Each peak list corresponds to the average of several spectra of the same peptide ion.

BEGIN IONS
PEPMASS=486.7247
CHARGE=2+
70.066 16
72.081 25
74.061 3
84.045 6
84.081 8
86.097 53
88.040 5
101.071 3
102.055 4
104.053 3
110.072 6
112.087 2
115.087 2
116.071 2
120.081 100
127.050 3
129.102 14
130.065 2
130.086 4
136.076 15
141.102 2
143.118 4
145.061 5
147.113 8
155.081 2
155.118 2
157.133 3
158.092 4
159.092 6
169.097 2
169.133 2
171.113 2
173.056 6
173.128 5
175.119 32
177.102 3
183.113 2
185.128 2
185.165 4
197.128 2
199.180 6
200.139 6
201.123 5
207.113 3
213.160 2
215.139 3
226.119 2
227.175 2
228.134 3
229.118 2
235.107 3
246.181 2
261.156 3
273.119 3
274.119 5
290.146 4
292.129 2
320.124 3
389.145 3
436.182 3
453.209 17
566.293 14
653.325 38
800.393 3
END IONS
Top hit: DGFSLYDR
How sure: 0.99
Mods: none | Molecular formula: C43H61N11O15 | Theoretical neutral mass: 971.4349 Da | Protein's organism: Escherichia coli | Order taken from the database: D1-G2
Fragment ions: 175.119: y1; 290.146: y2; 453.209: y3; 566.293: y4; 653.325: y5; 800.393: y6; 173.056: b2; 320.124: b3; 158.092: y1-NH3; 273.119: y2-NH3; 436.182: y3-NH3; 389.145: b4-H2O; 88.040: a1; 145.061: a2; 292.129: a3; 173.128: SL-CO internal; 183.113: SL-H2O internal; 201.123: SL internal; 207.113: FS-CO internal; 235.107: FS internal; 86.097: Imm-L/I; 112.087: Imm-R-NH3; 120.081: Imm-F; 136.076: Imm-Y

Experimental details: Derived from Escherichia coli. MS/MS fragmentation: HCD.